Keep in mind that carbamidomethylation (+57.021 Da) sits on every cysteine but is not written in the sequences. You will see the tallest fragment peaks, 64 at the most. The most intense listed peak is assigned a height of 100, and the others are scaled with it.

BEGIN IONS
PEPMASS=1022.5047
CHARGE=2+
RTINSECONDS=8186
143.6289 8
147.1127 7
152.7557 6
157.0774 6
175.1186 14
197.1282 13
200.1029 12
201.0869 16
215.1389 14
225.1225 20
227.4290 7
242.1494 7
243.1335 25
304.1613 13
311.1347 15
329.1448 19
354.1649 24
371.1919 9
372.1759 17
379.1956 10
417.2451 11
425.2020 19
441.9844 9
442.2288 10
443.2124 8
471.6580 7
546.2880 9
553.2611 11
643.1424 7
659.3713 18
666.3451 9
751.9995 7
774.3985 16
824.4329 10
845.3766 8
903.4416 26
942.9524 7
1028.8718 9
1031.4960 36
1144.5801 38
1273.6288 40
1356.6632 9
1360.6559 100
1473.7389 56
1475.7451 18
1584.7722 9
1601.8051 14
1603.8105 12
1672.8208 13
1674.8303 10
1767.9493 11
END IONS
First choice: ELEAQLSELQEDLELER
ID confidence: 0.99
Molecular formula: C86H142N22O35
Theoretical neutral mass: 2043.0008 Da
Precursor error: -2.9 ppm
Bonds covered: 15 of 16
Source protein: Myosin-9 (MYH9, A0A671YF00)
Protein's organism: Sparus aurata
Annotation: {"y1": 175.12, "y2": 304.16, "y3": 417.25, "y4": 546.29, "y5": 659.37, "y6": 774.40, "y7": 903.44, "y8": 1031.50, "y9": 1144.58, "y10": 1273.63, "y11": 1360.66, "y12": 1473.74, "y13": 1601.81, "b2": 243.13, "b3": 372.18, "b4": 443.21, "y13-NH3": 1584.77, "b2-H2O": 225.12, "b3-H2O": 354.16, "b4-H2O": 425.20, "b5-H2O": 553.26, "b6-H2O": 666.35, "a2": 215.14, "internal-AQ": 200.10, "internal-EA": 201.09, "internal-QL": 242.15, "internal-EAQ-H2O": 311.13, "internal-EAQ": 329.14, "internal-ELQ": 371.19, "internal-LEAQ": 442.23}

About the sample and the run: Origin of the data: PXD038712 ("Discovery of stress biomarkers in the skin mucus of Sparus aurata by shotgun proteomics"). Taxonomy: Sparus aurata. Sample details: material: skin mucus; treatment: hypoxia. The protease here was trypsin. The instrument was Q Exactive.